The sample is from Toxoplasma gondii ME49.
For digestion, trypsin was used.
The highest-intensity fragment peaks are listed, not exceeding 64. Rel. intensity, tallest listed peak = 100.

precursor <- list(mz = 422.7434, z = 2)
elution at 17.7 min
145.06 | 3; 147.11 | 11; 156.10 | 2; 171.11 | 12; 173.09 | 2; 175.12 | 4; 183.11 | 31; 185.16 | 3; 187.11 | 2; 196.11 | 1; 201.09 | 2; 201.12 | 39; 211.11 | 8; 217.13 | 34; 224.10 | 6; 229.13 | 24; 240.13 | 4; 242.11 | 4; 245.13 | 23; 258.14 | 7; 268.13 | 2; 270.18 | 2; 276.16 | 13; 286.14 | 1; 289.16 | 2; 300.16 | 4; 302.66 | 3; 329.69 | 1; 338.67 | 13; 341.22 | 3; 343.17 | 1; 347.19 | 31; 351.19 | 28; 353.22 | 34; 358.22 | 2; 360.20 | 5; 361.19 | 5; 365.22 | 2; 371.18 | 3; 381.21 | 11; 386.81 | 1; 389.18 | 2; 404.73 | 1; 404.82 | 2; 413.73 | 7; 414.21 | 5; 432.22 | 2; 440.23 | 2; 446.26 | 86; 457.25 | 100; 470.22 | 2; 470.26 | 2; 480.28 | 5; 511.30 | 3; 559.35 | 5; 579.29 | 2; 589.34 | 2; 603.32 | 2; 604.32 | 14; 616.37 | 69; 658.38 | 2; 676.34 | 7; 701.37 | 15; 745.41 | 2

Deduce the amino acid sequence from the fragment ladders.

The precursor has m/z 422.7434 and charge 2+, which gives a neutral mass of 843.472 Da.

y ladder, read from the C-terminal end, beginning with water plus a proton (19.018):
y1 147.11: +128.09 = K
y2 276.16: +129.05 = E
y3 347.19: +71.03 = A
y4 446.26: +99.07 = V
y5 559.35: +113.09 = L/I
y6 616.37: +57.02 = G
Subtracting the last y ion from MH+: 228.11 = a gap that fits D + L/I, or E + V, or M + P (order open)

Reading, N- to C-terminus: <228.11>GLVAEK (unresolved stretches are given as masses). L stands for leucine or isoleucine, which have the same mass.

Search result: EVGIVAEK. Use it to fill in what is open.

Gap 228.11 -> EV (228.111)
Its calculated mass is 843.470 Da, and the precursor gives 843.472.

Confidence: 99%
Peaks accounted for:
446.26 y4
616.37 y6
201.12 a2
347.19 y3
276.16 y2
147.11 y1
381.21 b4-H2O
211.11 b2-H2O
258.14 a3
480.28 b5-H2O
559.35 y5
300.16 internal VAE
341.22 internal GIVA
268.13 b3-H2O
358.22 y7²⁺
270.18 internal VGI
286.14 b3